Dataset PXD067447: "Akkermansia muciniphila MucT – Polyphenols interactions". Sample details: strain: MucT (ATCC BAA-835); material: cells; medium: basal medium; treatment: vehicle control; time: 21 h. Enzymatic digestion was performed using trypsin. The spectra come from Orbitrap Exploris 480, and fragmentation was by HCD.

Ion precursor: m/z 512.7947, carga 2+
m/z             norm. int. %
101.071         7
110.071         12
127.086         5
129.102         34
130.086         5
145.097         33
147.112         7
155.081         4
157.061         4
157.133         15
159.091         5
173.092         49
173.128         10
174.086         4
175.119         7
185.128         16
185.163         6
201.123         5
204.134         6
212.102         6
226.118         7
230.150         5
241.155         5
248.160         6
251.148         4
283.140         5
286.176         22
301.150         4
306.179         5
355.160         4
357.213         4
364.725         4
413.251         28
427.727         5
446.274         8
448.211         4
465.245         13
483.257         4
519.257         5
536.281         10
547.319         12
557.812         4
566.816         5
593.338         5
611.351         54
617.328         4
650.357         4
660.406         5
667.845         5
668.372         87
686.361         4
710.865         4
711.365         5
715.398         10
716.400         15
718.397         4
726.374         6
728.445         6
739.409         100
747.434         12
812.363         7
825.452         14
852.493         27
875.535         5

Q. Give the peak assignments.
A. y1 +K 147.112 | y2 +G 204.134 | y6 611.351 | y6²⁺ 306.179 | y7 +G 668.372 | y8 +A 739.409 | y9 +I 852.493 | b2 +TA 173.092 | b3 +I 286.176 | b4 +A 357.213 | y1-H2O 129.102 | y1-NH3 130.086 | b2-H2O 155.081 | a2 145.097 | int AI-CO 157.133 | int AI 185.128 | int PN 212.102 | int AGP 226.118 | int PPNVG 465.245

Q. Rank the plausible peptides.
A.
#1 TAIAGPPNVGK - very strong, 99%
Likely also present: NSSDQEKSLTGTLR/3 at m/z 512.59, with y1 175.119 | y4 446.274 | y5 547.319 | y6 660.406 | y7 747.434 | y8 875.535